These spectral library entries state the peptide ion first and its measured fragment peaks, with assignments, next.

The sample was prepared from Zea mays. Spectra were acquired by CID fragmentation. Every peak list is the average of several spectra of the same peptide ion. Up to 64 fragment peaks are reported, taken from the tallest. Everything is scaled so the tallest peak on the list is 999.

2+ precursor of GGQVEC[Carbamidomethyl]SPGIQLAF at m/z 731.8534
237.121	197	y2
243.104	350	b3
286.134	366	?
342.170	291	b4
353.214	160	?
372.214	148	?
440.207	140	?
454.184	237	b5-NH3
471.218	226	b5
478.258	248	y4
482.788	156	?
483.247	134	?
509.297	230	int PGIQL
515.222	251	?
518.243	134	?
527.265	156	?
551.297	189	?
553.290	174	?
557.247	494	?
580.337	450	int PGIQLA
596.327	205	?
599.281	141	?
602.760	149	?
609.255	146	?
613.797	143	?
631.239	347	b6
643.281	218	?
652.329	413	?
653.340	155	?
690.876	195	?
701.252	164	b7-NH3
718.280	239	b7
719.275	236	?
722.362	180	?
723.368	837	?
726.364	158	?
739.346	223	?
739.369	160	?
743.345	148	?
745.412	999	y7
756.366	160	?
757.352	138	?
765.377	158	?
772.313	168	?
781.360	297	?
832.438	501	y8
833.464	155	?
843.422	156	?
852.405	613	?
867.398	276	?
872.352	373	b9
873.341	173	b9 M+1
885.405	349	?
909.457	200	?
910.449	160	?
939.432	186	?
965.494	292	?
985.423	632	b10
991.505	144	?
1079.545	180	?
1093.535	158	?
1093.569	135	?
1113.484	884	b11
1226.565	284	b12
Certainty: high, 99%

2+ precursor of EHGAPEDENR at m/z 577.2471
221.099	46	?
239.109	31	a2
249.093	96	b2-H2O
250.078	32	?
266.119	11	int HGA
267.103	179	b2
278.119	11	?
289.156	37	y2
294.114	20	?
306.114	161	b3-H2O
324.124	130	b3
342.123	13	int PED
349.155	97	?
359.140	11	?
367.166	39	a4
377.150	199	b4-H2O
380.161	16	y6^2+
395.160	168	b4
418.198	85	y3
471.165	14	int PEDE
512.717	160	y9^2+
517.710	14	?
533.223	69	y4
550.716	18	?
559.227	93	?
559.723	179	?
568.233	503	precursor-H2O^2+
585.208	10	int PEDEN
603.242	23	b6-H2O
644.254	12	y5-H2O
662.264	58	y5
718.270	29	b7-H2O
723.294	11	?
725.265	11	?
736.278	37	b7
741.306	21	y6-H2O
742.290	52	y6-NH3
759.316	999	y6
830.352	173	y7
847.309	15	b8-H2O
865.319	25	b8
869.361	14	y8-H2O
870.350	23	y8-NH3
887.373	730	y8
Certainty: high, 99%